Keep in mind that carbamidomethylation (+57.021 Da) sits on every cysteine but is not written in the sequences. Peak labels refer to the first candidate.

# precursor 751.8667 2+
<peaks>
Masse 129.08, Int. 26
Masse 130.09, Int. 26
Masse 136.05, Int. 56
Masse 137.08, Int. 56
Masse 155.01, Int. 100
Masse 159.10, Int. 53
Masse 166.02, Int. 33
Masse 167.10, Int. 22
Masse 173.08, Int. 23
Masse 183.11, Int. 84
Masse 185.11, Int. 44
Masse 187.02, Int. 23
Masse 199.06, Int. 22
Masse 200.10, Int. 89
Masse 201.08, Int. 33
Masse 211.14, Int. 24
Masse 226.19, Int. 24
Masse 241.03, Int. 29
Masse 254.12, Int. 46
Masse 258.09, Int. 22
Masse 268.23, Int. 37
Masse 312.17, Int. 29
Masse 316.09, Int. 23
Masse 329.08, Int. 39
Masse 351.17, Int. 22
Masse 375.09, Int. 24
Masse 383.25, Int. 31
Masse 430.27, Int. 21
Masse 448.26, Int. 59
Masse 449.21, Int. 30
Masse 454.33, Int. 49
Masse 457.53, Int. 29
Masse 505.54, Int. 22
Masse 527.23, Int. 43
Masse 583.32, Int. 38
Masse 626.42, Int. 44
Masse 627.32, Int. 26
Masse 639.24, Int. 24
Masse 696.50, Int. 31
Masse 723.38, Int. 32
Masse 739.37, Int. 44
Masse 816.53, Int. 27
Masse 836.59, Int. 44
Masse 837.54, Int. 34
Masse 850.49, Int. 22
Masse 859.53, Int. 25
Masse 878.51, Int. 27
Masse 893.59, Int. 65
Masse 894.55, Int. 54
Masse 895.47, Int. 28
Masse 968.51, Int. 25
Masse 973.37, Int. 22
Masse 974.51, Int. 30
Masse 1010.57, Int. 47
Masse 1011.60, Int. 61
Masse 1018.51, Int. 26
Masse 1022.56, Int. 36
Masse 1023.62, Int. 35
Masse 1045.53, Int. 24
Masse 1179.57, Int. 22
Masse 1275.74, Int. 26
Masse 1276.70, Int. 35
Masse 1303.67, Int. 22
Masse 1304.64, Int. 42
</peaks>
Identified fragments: 136.05 [immonium Y], 155.01 [y1], 159.10 [immonium W], 183.11 [b2-NH3], 200.10 [b2], 268.23 [y2], 312.17 [b3-NH3], 329.08 [b3], 430.27 [y6++ or a4], 454.33 [y3], 583.32 [y4], 696.50 [y5], 859.53 [y6], 974.51 [y7], 1045.53 [y8], 1303.67 [y10]
Call: AQEEADYIEWLK(+8.01) (99%)
PTMs: a heavy SILAC label on K12
Chemical formula: C62[13C]6H99N13[15N]2O23
Share of listed intensity explained: 32%
Taxon: Homo sapiens

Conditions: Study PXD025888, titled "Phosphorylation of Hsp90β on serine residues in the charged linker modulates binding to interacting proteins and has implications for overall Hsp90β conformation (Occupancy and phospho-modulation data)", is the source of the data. The sample is from Homo sapiens. The data come from Orbitrap Fusion. Expect fragment mass errors of up to 0.5 m/z.